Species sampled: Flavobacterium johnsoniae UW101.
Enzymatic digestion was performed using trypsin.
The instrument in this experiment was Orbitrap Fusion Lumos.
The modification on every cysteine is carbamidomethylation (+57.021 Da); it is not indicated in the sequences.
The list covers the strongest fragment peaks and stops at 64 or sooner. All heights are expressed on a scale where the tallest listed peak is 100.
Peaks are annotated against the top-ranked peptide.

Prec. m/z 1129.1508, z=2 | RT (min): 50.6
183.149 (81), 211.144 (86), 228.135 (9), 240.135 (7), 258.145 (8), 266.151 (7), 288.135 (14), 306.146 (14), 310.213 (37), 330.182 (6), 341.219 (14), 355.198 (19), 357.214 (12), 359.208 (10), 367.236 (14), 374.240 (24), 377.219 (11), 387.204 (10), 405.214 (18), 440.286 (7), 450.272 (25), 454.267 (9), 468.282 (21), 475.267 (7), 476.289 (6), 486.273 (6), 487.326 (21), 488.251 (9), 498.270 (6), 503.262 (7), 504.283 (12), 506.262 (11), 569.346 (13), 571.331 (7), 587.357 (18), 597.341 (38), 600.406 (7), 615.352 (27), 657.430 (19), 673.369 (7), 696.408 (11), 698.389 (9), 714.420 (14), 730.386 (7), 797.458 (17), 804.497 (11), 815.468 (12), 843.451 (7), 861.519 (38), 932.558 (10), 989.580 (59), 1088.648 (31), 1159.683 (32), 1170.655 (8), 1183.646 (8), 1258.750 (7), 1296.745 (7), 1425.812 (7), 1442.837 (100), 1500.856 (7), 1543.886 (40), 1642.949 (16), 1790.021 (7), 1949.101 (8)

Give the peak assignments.
374.240 y3 +NIK, 487.326 y4 +I, 600.406 y5 +L, 657.430 y6 +G, 804.497 y7 +F, 861.519 y8 +G, 932.558 y9 +A, 989.580 y10 +G, 1088.648 y11 +V, 1159.683 y12 +A, 1258.750 y13 +V, 1442.837 y15 +PS, 1543.886 y16 +T, 1642.949 y17 +V, 1790.021 y18 +F, 211.144 b2 +PI, 310.213 b3 +V, 367.236 b4 +G, 468.282 b5 +T, 615.352 b6 +F, 714.420 b7 +V, 815.468 b8 +T, 357.214 y3-NH3, 1425.812 y15-NH3, 450.272 b5-H2O, 597.341 b6-H2O, 696.408 b7-H2O, 797.458 b8-H2O, 183.149 a2, 440.286 a5, 587.357 a6, 228.135 IN internal, 240.135 VGT-H2O internal, 258.145 VGT internal, 288.135 GTF-H2O internal, 306.146 GTF internal, 341.219 LIN internal, 355.198 PSVA internal, 405.214 VGTF internal, 454.267 PSVAV internal

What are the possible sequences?
1. PIVGTFVTPSVAVGAGFGLINIK, probability 0.99

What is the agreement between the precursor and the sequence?
theoretical_mz=1129.1514; error=-0.5 ppm.

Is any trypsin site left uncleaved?
Missed cleavages: none.

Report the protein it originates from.
Uncharacterized protein (Fjoh_3442, A5FEB7), residues 55 to 77.

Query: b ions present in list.
b2, b3, b4, b5, b6, b7 and b8.